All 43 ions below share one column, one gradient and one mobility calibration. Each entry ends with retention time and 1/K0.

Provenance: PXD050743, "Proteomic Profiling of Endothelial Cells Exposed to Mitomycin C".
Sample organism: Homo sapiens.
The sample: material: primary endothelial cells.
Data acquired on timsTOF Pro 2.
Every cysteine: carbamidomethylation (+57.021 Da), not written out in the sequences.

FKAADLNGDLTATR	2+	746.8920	22.9	1.015
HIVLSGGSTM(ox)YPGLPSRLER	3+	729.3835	30.0	0.907
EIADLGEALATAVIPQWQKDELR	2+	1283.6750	60.4	1.406
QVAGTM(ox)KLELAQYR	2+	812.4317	20.6	1.054
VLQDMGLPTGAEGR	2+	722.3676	28.7	0.978
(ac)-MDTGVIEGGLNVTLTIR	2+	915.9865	60.9	1.213
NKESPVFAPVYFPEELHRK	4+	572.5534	36.4	0.900
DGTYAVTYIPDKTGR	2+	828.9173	22.7	1.098
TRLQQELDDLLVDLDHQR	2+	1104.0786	56.9	1.214
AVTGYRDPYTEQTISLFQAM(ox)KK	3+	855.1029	35.5	1.096
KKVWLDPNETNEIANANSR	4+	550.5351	22.3	0.866
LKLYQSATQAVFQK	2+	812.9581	29.6	1.132
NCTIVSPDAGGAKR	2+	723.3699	10.3	0.980
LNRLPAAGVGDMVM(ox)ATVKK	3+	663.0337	30.6	0.986
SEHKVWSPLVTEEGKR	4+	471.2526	16.7	0.787
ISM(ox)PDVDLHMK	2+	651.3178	22.7	0.976
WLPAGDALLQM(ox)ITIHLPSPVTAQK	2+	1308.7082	61.4	1.487
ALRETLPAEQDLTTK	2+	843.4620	22.5	1.075
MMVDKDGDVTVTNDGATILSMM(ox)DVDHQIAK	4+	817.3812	43.0	1.034
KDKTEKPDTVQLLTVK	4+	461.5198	19.3	0.772
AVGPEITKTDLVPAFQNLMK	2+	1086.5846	54.2	1.250
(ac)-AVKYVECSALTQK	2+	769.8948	21.9	1.040
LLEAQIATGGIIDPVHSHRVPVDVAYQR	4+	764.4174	42.4	0.991
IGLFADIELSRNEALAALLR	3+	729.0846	61.5	0.991
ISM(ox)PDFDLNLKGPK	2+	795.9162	33.8	1.060
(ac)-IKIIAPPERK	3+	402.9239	20.8	0.741
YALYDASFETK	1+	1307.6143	30.2	1.552
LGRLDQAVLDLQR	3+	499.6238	34.7	0.749
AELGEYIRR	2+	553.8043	16.4	0.890
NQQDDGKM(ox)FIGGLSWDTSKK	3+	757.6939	29.7	1.012
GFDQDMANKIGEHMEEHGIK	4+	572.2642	27.9	0.828
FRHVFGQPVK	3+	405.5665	11.9	0.776
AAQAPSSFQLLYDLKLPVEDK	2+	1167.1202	57.9	1.344
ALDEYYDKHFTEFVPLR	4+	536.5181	44.0	0.800
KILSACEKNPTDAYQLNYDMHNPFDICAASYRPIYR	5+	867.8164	45.9	1.049
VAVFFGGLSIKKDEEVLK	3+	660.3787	44.4	0.928
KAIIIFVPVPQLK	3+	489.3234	53.9	0.851
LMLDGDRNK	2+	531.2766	10.6	0.866
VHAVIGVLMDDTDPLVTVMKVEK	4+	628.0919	57.1	0.898
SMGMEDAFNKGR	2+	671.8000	16.9	0.959
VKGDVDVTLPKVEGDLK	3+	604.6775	29.5	0.929
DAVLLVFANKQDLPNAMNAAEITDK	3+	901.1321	54.8	1.051
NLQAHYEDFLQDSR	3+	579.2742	29.7	0.811